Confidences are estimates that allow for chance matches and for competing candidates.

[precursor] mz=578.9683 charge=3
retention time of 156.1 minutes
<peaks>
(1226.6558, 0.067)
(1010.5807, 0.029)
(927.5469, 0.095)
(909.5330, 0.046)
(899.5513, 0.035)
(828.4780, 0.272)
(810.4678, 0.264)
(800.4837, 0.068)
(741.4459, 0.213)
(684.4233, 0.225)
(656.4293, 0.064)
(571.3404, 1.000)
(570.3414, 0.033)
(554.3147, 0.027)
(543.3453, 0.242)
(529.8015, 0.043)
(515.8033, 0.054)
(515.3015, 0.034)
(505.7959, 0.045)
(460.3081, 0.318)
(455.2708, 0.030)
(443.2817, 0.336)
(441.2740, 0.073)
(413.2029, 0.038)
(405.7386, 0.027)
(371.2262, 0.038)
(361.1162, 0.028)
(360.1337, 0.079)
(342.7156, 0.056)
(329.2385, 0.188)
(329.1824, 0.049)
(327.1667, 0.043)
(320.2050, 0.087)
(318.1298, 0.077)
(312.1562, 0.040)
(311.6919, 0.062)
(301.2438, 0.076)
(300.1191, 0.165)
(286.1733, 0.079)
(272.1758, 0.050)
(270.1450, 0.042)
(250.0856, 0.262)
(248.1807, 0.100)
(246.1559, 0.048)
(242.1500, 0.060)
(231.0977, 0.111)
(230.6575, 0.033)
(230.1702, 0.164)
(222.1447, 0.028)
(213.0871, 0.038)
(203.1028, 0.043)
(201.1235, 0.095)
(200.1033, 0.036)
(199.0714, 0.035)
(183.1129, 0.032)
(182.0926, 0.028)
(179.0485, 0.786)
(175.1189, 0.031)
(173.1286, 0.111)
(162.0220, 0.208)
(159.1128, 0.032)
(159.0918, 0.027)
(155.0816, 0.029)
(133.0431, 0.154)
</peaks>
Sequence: (+229.16)-VNQIGSVTESLQAC(+57.02) (prob. 70%) / (+229.16)-VNQIGSVTESIQAC(+57.02) (prob. 30%)
Leucine and isoleucine cannot be told apart here.
Ions assigned (top candidate): 571.3404 -> b3+, 179.0485 -> y1+, 443.2817 -> b2+, 828.4780 -> b6+, 810.4678 -> b6-H2O+, 250.0856 -> y2+, 543.3453 -> a3+, 684.4233 -> b4+, 741.4459 -> b5+, 329.2385 -> b1+, 300.1191 -> internal-TES-H2O, 230.1702 -> intact tag, 133.0431 -> immonium C(cam), 173.1286 -> internal-VT-CO, 231.0977 -> internal-TE, 201.1235 -> internal-VT, 927.5469 -> b7+, 360.1337 -> y3-H2O+, 318.1298 -> internal-TES, 301.2438 -> a1+, 800.4837 -> a6+, 1226.6558 -> b10-H2O+, 656.4293 -> a4+, 242.1500 -> internal-QI, 329.1824 -> internal-SLQ, 909.5330 -> b7-H2O+, 203.1028 -> internal-TE-CO, 213.0871 -> internal-TE-H2O, 200.1033 -> internal-QA, 899.5513 -> a7+, 183.1129 -> internal-VT-H2O, 1010.5807 -> b8-H2O+, 361.1162 -> y3-NH3+, 554.3147 -> b3-NH3+

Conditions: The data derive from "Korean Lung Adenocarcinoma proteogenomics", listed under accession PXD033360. The sample analysed here came from Homo sapiens. The sample: material: lung tissue; clinical group: never-smoker lung adenocarcinoma without EGFR or ALK alteration; extract: tryptic peptides, high-pH reversed-phase fraction, global proteome; fraction: 15. enzyme=trypsin. Instrument used: Q Exactive. Fragmentation used: HCD.